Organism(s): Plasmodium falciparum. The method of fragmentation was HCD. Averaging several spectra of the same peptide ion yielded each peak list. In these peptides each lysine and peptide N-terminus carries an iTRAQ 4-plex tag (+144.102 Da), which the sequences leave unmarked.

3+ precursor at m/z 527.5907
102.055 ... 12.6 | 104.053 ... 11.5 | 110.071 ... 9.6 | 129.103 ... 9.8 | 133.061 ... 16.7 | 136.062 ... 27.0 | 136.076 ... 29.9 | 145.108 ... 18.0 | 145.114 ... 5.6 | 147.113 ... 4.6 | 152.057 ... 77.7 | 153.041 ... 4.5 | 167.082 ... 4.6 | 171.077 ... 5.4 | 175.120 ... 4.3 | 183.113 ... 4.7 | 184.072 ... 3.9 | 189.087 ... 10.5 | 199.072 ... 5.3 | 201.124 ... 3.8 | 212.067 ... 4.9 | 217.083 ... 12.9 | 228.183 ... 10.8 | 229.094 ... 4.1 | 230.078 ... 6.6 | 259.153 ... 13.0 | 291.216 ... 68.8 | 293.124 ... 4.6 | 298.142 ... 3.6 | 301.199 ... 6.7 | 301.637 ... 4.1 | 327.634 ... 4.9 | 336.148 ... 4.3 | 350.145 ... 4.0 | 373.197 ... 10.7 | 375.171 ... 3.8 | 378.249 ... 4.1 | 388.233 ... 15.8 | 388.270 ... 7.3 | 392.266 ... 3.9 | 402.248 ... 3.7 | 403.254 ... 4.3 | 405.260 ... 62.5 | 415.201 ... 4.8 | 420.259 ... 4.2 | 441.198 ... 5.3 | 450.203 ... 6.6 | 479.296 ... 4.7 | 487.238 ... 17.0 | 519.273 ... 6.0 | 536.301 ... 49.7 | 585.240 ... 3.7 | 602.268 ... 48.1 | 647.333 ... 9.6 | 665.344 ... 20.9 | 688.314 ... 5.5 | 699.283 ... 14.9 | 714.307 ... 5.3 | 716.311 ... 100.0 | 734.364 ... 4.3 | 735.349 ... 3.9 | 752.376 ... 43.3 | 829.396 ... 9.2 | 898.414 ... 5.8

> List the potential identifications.
- NNNDNISEMNK - 99%

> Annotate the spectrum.
291.216  y1
405.260  y2
536.301  y3
665.344  y4
752.376  y5
259.153  b1
373.197  b2
487.238  b3
602.268  b4
716.311  b5
829.396  b6
388.233  y2-NH3
519.273  y3-NH3
647.333  y4-H2O
734.364  y5-H2O
735.349  y5-NH3
585.240  b4-NH3
699.283  b5-NH3
898.414  b7-H2O
688.314  a5
183.113  internal-IS-H2O
189.087  internal-SE-CO
199.072  internal-SE-H2O
201.124  internal-IS
217.083  internal-SE
229.094  internal-NN
230.078  internal-ND
102.055  Imm-E
104.053  Imm-M
145.108  intact tag